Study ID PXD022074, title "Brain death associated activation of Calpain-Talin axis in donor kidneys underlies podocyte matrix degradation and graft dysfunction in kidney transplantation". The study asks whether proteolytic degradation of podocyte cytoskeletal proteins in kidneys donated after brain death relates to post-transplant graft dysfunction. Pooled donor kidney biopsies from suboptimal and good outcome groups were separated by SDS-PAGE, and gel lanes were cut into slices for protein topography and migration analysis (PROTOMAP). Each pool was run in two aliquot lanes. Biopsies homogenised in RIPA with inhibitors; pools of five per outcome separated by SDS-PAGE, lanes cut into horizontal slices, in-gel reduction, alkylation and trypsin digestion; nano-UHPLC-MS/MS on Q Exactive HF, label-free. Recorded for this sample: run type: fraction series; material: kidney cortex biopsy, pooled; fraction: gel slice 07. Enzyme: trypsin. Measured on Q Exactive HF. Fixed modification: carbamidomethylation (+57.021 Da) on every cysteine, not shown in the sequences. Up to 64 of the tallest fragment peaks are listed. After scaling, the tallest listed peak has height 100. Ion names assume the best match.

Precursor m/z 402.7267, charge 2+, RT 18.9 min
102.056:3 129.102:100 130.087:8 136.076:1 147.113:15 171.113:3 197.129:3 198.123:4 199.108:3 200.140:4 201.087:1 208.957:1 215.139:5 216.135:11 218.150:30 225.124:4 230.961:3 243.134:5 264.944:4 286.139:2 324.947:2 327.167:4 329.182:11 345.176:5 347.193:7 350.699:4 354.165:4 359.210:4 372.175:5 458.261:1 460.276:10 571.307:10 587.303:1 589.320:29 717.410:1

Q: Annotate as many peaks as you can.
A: y1-H2O (129.102), y2 (218.150), y5 (589.320), y1 (147.113), y3-H2O (329.182), b2 (216.135), y5-H2O (571.307), y4 (460.276), y1-NH3 (130.087), y3 (347.193), EI-CO internal (215.139), EI internal (243.134), EIE internal (372.175), b3 (345.176), y2-H2O (200.140), EI-H2O internal (225.124), b2-H2O (198.123), y6-NH3 2+ (350.699), y6 2+ (359.210), b3-H2O (327.167), EIE-H2O internal (354.165), immonium E (102.056), b2-NH3 (199.108), b5 (587.303), EA internal (201.087), y6 (717.410), b4 (458.261)

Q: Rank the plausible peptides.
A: SKEIEAK, 0.99

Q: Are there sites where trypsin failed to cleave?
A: n = 1; after K2.